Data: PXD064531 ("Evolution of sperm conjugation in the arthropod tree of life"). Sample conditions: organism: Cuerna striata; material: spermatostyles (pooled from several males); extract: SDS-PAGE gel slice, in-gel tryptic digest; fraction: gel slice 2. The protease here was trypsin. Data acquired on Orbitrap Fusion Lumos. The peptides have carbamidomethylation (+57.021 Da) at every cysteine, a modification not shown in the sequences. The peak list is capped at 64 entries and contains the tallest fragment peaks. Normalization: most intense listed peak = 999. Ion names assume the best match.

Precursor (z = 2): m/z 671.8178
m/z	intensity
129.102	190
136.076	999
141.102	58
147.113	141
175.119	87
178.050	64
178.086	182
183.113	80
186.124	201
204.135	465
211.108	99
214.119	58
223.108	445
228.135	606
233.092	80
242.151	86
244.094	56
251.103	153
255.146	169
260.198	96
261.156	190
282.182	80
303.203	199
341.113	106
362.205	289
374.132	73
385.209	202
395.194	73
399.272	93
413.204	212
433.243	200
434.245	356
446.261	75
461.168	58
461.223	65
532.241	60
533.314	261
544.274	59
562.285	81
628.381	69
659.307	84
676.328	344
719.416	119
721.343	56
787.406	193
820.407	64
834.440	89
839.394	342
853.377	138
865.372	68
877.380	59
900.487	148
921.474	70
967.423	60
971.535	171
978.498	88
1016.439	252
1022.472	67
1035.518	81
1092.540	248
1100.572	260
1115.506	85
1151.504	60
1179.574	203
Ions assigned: 147.113 -> y1, 204.135 -> y2, 303.203 -> y3, 434.245 -> y4, 533.314 -> y5, 719.416 -> y7, 834.440 -> y8, 921.474 -> y9, 978.498 -> y10, 1035.518 -> y11, 1092.540 -> y12, 1179.574 -> y13, 251.103 -> b2, 129.102 -> y1-H2O, 186.124 -> y2-H2O, 233.092 -> b2-H2O, 223.108 -> a2, 136.076 -> imm Y
Ranked matches:
#1 YSGGGSDSVVMVGK | 99%
Calculated monoisotopic mass: 1341.6235 Da | Precursor error: -1.8 ppm | Matched intensity: 42% | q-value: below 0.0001 | From protein: Cytosol aminopeptidase domain-containing protein (g.27273, A0A1B6GLC1) | Protein positions: 181-194
Likely interfering peptide: NQDTQYLESDVEDSKDK (3+), giving 721.343 -> y6, 820.407 -> y7, 1022.472 -> y9, 1151.504 -> y10